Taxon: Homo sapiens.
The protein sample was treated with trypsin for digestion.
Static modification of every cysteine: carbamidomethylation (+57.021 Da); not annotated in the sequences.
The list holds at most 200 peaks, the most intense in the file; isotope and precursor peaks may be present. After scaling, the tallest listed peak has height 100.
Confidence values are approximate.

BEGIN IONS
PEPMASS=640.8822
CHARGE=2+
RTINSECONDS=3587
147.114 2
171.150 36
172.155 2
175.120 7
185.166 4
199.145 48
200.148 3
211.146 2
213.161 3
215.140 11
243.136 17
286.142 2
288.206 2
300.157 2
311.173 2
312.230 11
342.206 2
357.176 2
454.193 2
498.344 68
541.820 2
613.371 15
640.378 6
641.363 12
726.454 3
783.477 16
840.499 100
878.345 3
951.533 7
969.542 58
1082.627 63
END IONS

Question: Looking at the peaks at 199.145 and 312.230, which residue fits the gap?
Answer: The peaks are 113.085 apart, matching leucine or isoleucine (L/I) with residue mass 113.084.

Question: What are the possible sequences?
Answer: VVLEGGIDPILR - almost certain

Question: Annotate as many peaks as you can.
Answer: a2 = 171.150, a2 13C = 172.155, y1 = 175.120, internal VL-CO = 185.166, b2 = 199.145, b2 13C = 200.148, internal PI = 211.146, internal VL = 213.161, internal LE-CO = 215.140, internal LE = 243.136, internal GID = 286.142, y2 = 288.206, internal LEG = 300.157, b3 = 312.230, internal VLE = 342.206, internal LEGG = 357.176, y4 = 498.344, y10++ = 541.820, y5 = 613.371, y6 = 726.454, y7 = 783.477, y8 = 840.499, y9-H2O = 951.533, y9 = 969.542, y10 = 1082.627

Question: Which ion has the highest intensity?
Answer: That peak, m/z 840.499, is y8: the last 8 residues (GGIDPILR), charge 1+.

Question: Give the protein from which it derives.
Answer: Myeloperoxidase (MPO, P05164), residues 537 to 548.

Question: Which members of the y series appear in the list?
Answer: y1, y2, y4, y5, y6, y7, y8, y9 and y10.

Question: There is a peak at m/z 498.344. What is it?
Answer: You are looking at y4 at m/z 498.344, which corresponds to the last 4 residues (PILR), charge 1+.